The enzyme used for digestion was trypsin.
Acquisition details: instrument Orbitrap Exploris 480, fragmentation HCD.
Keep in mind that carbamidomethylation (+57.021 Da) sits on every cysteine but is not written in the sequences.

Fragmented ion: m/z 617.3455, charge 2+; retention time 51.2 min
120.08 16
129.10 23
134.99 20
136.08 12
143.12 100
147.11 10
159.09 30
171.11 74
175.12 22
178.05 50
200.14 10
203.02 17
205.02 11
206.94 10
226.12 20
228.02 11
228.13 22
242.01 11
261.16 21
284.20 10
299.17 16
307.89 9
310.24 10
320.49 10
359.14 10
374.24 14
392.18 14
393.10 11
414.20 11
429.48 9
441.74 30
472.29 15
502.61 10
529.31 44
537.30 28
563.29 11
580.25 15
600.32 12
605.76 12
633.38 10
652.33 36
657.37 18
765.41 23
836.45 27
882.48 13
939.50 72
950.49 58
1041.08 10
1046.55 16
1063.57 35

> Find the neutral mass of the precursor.
Take the m/z, subtract 1.00728, multiply what remains by 2, and you get 1232.676 Da.

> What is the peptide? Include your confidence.
1) AVLNAIDYLNK (confident)

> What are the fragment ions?
| m/z | ion |
|---|---|
| 129.10 | y1-H2O |
| 136.08 | immonium Y |
| 143.12 | a2 |
| 147.11 | y1 |
| 171.11 | b2 |
| 200.14 | int. LN-CO |
| 228.13 | int. LN |
| 261.16 | y2 |
| 284.20 | b3 |
| 299.17 | int. LNA |
| 374.24 | y3 |
| 392.18 | int. IDY |
| 414.20 | int. NAID |
| 537.30 | y4 |
| 652.33 | y5 |
| 765.41 | y6 |
| 836.45 | y7 |
| 950.49 | y8 |
| 1046.55 | y9-NH3 |
| 1063.57 | y9 |

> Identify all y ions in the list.
y1, y2, y3, y4, y5, y6, y7, y8 and y9.

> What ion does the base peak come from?
You are looking at a2 at m/z 143.12, which corresponds to the first 2 residues (AV), charge 1+, minus CO.